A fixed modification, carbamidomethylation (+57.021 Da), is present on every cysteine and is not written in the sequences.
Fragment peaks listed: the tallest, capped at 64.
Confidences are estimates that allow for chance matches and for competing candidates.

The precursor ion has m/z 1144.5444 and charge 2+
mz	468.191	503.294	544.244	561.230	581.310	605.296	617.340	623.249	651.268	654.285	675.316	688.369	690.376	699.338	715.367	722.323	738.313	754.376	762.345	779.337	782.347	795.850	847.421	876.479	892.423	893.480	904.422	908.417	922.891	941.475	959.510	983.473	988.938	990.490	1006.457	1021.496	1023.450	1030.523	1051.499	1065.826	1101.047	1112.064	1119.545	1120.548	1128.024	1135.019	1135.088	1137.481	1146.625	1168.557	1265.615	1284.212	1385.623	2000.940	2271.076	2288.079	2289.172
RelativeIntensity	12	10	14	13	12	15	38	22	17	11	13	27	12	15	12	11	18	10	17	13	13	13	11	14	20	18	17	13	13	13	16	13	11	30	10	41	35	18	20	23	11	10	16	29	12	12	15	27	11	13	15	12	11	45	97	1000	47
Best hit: MGVFTDAGLMFQSNTAGGTNIR (prob. 90%)
Chemical formula: C97H154N28O32S2
Theoretical neutral mass: 2287.0725 Da
Mass error: +0.7 ppm
Matched intensity: 62%
Bond coverage: 11 of 21
Observed mass: 2287.074 Da
Marked peaks: 503.29 [y4], 617.34 [y6], 651.27 [b6], 688.37 [y7], 722.32 [b7], 779.34 [b8], 892.42 [b9], 990.49 [y10], 1023.45 [b10], 1265.62 [y12], 1385.62 [b13], 2000.94 [y19], 2288.08 [precursor]

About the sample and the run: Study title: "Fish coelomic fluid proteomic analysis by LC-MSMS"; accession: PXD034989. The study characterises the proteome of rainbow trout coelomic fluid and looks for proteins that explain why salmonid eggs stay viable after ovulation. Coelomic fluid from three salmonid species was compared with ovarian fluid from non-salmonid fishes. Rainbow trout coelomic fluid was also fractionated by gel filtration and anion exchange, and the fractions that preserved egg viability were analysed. Protease for the digest: trypsin. The spectra were recorded on timsTOF Pro.